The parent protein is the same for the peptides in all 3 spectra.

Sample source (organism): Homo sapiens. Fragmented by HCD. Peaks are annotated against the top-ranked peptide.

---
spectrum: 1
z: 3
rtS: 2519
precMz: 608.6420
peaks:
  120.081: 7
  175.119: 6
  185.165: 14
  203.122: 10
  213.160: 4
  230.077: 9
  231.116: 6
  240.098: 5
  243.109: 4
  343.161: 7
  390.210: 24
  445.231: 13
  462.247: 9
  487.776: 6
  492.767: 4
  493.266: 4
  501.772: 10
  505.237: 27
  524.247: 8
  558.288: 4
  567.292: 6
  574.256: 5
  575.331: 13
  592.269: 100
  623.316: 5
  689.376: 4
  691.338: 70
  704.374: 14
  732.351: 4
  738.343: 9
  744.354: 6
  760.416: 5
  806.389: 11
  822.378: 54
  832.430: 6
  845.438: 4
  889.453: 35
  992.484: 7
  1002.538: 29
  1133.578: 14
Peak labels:
ion	m/z
y1+	175.119
y3+	390.210
y4+	505.237
y5+	592.269
y6+	691.338
y7+	822.378
y9+	992.484
b4+	462.247
b5+	575.331
b6+	704.374
b7+	832.430
b8+	889.453
b8++	445.231
b9+	1002.538
b9++	501.772
b10+	1133.578
b10++	567.292
y5-H2O+	574.256
b9-H2O++	492.767
b10-H2O++	558.288
internal MV-CO	203.122
internal MV	231.116
F immonium	120.081
b9-H2O++ isotope	493.266
Possible sequences:
#1 RTGFLEQGLMVSDTNR (0.99)

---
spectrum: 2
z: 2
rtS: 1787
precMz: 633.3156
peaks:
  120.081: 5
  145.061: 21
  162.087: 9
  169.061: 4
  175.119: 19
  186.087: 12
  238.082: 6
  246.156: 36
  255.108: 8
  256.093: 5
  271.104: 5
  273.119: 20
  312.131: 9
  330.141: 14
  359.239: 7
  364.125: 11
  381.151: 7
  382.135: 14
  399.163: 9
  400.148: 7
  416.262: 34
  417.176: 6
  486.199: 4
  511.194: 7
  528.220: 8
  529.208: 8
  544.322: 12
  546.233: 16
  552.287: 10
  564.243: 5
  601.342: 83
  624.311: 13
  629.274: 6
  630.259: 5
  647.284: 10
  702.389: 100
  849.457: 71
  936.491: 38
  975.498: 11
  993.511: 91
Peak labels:
ion	m/z
y1+	175.119
y2+	246.156
y3+	359.239
y4+	416.262
y5+	544.322
y6+	601.342
y7+	702.389
y8+	849.457
y9+	936.491
y10+	993.511
b2+	145.061
b3+	273.119
b4+	330.141
b5+	417.176
b6+	564.243
y10-H2O+	975.498
y11-H2O++	552.287
b3-H2O+	255.108
b3-NH3+	256.093
b4-H2O+	312.131
b5-H2O+	399.163
b5-NH3+	400.148
b6-H2O+	546.233
b7-H2O+	647.284
p-H2O++	624.311
internal GQ	186.087
F immonium	120.081
Possible sequences:
#1 SGQGSFTGQGIAR (0.99)

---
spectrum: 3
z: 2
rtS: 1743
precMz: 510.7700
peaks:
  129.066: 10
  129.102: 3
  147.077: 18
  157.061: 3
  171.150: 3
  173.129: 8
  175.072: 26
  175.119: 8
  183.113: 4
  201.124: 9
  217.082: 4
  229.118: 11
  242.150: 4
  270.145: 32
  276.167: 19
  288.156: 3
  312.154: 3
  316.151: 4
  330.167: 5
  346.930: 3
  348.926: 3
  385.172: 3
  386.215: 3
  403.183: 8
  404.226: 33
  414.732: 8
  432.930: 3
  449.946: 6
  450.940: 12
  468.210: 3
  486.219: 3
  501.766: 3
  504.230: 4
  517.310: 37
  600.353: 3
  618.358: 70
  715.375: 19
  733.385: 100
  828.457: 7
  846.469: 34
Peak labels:
ion	m/z
y1+	175.119
y2+	276.167
y3+	404.226
y4+	517.310
y5+	618.358
y6+	733.385
y7+	846.469
b2+	175.072
b3+	288.156
b4+	403.183
b5+	504.230
y3-H2O+	386.215
y5-H2O+	600.353
y6-H2O+	715.375
y7-H2O+	828.457
y7-H2O++	414.732
b2-H2O+	157.061
b3-H2O+	270.145
b4-H2O+	385.172
b5-H2O+	486.219
a2+	147.077
p-H2O++	501.766
internal SL-CO	173.129
internal SL-H2O	183.113
internal SL	201.124
internal DT	217.082
internal LD	229.118
internal LQ	242.150
internal LDT-H2O	312.154
internal SLD	316.151
internal LDT	330.167
Possible sequences:
#1 SSLDTLQTR (0.99)

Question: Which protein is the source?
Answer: Cyclic nucleotide-gated channel alpha-3 (CNGA3, Q16281).

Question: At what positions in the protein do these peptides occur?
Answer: SGQGSFTGQGIAR (60-72), RTGFLEQGLMVSDTNR (223-238), SSLDTLQTR (635-643).

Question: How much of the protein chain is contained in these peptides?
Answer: Sequence coverage is 5% (38 of 694 residues).